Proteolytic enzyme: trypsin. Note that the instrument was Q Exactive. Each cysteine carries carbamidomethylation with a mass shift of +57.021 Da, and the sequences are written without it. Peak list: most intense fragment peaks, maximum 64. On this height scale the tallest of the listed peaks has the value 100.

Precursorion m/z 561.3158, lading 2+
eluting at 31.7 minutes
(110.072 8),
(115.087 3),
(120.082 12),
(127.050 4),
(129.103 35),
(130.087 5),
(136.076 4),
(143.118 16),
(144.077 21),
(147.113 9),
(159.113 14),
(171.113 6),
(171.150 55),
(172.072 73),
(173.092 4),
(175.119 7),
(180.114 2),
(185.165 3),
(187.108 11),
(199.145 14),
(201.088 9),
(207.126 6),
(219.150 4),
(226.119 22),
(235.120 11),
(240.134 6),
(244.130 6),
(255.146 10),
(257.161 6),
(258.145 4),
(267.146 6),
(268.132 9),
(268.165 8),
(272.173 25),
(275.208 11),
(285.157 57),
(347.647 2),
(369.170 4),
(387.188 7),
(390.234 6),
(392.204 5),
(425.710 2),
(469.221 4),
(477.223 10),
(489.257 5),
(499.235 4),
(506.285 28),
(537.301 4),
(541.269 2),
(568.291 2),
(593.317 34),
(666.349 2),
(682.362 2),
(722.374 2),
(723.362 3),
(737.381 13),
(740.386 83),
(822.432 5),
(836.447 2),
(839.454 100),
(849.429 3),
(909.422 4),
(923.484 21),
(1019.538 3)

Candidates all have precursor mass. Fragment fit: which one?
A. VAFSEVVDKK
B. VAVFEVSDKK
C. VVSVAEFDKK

C, that is, VVSVAEFDKK. Matched b and y ions per candidate: 4 for A, 4 for B and 9 for C.

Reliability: 0.99
Interpreted peaks: 147.113 [y_1], 275.208 [y_2], 390.234 [y_3], 537.301 [y_4], 666.349 [y_5], 737.381 [y_6], 836.447 [y_7], 923.484 [y_8], 199.145 [b_2], 129.103 [y_1-H2O], 130.087 [y_1-NH3], 268.165 [b_3-H2O], 171.150 [a_2], 120.082 [immonium F]
Likely also present: NGIVFSPHPR, charge 2, m/z 562.30; its peaks: 172.072 [b_2], 175.119 [y_1], 272.173 [y_2], 285.157 [b_3], 506.285 [y_4], 593.317 [y_5], 740.386 [y_6], 839.454 [y_7]